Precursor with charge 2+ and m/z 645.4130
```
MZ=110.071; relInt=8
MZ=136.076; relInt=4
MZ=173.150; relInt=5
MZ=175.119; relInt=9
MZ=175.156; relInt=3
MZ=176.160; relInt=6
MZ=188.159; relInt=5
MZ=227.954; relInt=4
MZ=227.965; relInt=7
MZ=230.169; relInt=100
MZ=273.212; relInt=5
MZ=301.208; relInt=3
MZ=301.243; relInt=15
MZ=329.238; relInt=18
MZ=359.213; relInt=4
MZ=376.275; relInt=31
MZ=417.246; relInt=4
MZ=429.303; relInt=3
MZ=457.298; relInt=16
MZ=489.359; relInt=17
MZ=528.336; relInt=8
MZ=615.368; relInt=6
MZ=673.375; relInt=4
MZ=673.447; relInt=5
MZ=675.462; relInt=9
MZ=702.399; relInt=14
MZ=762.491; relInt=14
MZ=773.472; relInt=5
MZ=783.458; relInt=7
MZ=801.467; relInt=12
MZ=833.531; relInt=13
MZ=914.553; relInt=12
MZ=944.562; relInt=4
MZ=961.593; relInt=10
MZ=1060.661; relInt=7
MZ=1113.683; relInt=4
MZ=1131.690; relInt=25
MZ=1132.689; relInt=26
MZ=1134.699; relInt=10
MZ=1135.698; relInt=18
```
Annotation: y1 = 376.275; y2 = 489.359; y4 = 675.462; y5 = 762.491; y6 = 833.531; y7 = 961.593; b1 = 329.238; b2 = 457.298; b3 = 528.336; b4 = 615.368; b5 = 702.399; b6 = 801.467; b7 = 914.553; y7-NH3 = 944.562; b6-H2O = 783.458; a1 = 301.243; a2 = 429.303; a6 = 773.472; whole tag = 230.169
Possible identities:
1) (+229.16)-VQASSVLK(+229.16) (99%)
Modified residues: a TMT 6/10/11-plex tag on the N-terminus and a TMT 6/10/11-plex tag on K8 | Chemical formula: C52[13C]8H106N12[15N]2O16 | Monoisotopic mass: 1288.8120 Da | Bond coverage: 7 of 7 | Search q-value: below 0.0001 | Taxon: Drosophila melanogaster

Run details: The sample was taken from Drosophila melanogaster. The sample: material: embryos; time: 18-24 h after egg laying; extract: anti-HA immunoprecipitation; mixed conditions: BRWD3-HA IP and Oregon-R control IP, 3 replicates each. For digestion, trypsin was used. Run on Orbitrap Fusion, fragmented with HCD.